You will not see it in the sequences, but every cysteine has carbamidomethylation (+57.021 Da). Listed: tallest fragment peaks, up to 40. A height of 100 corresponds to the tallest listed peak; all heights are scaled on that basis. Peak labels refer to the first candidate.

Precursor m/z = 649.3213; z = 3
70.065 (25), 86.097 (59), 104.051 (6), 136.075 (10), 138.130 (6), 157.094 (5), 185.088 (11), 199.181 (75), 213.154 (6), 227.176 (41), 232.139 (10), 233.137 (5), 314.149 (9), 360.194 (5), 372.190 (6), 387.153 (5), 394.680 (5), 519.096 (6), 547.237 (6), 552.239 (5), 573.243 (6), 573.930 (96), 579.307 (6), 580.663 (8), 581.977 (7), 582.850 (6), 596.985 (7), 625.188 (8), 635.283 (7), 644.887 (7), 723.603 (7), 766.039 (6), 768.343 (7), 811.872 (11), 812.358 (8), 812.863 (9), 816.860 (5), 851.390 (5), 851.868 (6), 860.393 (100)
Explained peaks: no assignments
Best candidate: unknown

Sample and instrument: Species sampled: Morus alba. The sample: material: suspension culture cells; extract: total protein, phenol extraction, tryptic digest; treatment: control (unelicited); time: 24 h. Digested with trypsin. Tandem mass spectra were obtained on 6550 iFunnel Q-TOF LC/MS by means of CID fragmentation.